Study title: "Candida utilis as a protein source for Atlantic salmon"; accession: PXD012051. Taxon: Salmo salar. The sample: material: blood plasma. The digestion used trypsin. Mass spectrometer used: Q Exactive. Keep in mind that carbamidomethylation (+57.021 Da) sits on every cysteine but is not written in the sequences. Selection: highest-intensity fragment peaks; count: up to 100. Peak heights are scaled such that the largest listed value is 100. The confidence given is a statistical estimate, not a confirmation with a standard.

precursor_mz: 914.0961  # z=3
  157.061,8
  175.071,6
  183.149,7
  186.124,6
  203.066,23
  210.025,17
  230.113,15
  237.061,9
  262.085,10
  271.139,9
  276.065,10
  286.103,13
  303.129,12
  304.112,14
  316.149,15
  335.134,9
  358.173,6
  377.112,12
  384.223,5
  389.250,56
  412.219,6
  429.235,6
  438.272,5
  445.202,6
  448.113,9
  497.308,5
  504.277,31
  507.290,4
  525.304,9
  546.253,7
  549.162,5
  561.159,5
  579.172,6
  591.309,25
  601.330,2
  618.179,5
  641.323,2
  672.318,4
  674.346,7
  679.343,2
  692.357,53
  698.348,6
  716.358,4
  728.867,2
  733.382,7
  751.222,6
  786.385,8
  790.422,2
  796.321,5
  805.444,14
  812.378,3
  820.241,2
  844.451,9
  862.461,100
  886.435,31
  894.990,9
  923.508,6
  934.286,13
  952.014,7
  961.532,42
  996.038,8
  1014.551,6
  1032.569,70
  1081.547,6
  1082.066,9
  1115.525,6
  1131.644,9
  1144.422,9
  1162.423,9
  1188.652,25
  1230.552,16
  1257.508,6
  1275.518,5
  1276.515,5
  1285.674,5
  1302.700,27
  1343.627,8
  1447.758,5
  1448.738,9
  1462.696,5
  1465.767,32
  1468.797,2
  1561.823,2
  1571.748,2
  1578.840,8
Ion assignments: 389.250 [y4], 504.277 [y5 +N[+0.9840]], 591.309 [y6 +S], 692.357 [y7 +T], 805.444 [y8 +I], 862.461 [y9 +G], 961.532 [y10 +V], 1032.569 [y11 +A], 1131.644 [y12 +V], 1188.652 [y13 +G], 1302.700 [y14 +N], 1465.767 [y15 +Y], 733.382 [y15++], 1578.840 [y16 +L], 894.990 [y18++ +PL], 923.508 [y19++ +G], 952.014 [y20++ +G], 1081.547 [y23++ +GDS], 203.066 [b2 +SD], 304.112 [b3 +T], 579.172 [b5 +CD], 751.222 [b7 +GD], 1162.423 [b12], 1275.518 [b13 +L], 674.346 [y7-H2O], 844.451 [y9-H2O], 1014.551 [y11-H2O], 1285.674 [y14-NH3], 1447.758 [y15-H2O], 1448.738 [y15-NH3], 1561.823 [y16-NH3], 286.103 [b3-H2O], 561.159 [b5-H2O], 618.179 [b6-H2O], 820.241 [b8-H2O], 934.286 [b10-H2O], 1144.422 [b12-H2O], 1257.508 [b13-H2O], 175.071 [a2], 186.124 [GK internal], 262.085 [TC internal], 271.139 [NGV internal], 276.065 [CD internal], 335.134 [YNG internal], 358.173 [N[+0.9840]GGK internal], 377.112 [DTC internal], 448.113 [CDGD internal], 601.330 [PLLYN internal], 1276.515 [b13 13C]
First choice: SDTCDGDSGGPLLYNGVAVGITSN[+0.9840]GGKK
Chance of being right: 98%
Other contenders: none found
Chemical formula: C113H182N32O45S
Theoretical neutral mass: 2739.2658 Da
Mass error: +0.3 ppm
Matched intensity: 74%
Backbone bonds with an ion: 20 of 27
Protein match: trypsin (LOC101448046, M4V2E4)
Residues: 166-193
Precursor neutral mass: 2739.266 Da